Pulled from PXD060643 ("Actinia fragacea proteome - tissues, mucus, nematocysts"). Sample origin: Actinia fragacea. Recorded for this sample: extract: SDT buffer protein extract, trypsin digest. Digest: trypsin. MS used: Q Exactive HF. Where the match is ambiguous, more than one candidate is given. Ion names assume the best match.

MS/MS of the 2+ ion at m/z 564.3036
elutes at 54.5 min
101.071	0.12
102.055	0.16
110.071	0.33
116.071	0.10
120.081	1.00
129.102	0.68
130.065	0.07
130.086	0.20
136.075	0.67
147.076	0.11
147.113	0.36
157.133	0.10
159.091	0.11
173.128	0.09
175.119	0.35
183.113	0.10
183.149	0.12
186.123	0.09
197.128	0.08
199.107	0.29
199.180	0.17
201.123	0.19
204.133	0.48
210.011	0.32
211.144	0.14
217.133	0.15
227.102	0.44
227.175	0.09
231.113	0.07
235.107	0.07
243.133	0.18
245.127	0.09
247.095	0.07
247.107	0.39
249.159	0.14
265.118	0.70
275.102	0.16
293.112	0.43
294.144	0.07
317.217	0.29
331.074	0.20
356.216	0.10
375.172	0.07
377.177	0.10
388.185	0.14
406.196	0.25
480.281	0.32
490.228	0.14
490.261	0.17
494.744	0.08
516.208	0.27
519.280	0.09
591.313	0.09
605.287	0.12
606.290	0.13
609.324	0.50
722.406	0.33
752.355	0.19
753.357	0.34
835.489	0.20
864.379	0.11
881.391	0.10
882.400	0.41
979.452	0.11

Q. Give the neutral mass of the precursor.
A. (m/z − 1.00728) × 2 = 1126.593 Da.

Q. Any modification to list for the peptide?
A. Nope.

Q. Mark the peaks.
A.
y1 +K	147.113
y2 +G	204.133
y3 +I	317.217
y4 +Y	480.281
y5 +E	609.324
y6 +I	722.406
y7 +L	835.489
b2 +EY	293.112
b3 +L	406.196
b4 +I	519.280
y1-H2O	129.102
y1-NH3	130.086
y2-H2O	186.123
y5-H2O	591.313
b2-H2O	275.102
b3-H2O	388.185
a1	102.055
a2	265.118
internal LIE	356.216
Y immonium	136.075

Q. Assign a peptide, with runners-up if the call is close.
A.
- EYLIEYIGK (99%)

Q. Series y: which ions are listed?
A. y1, y2, y3, y4, y5, y6 and y7.

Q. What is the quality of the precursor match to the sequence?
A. Expected m/z 564.3028; deviation +1.4 ppm.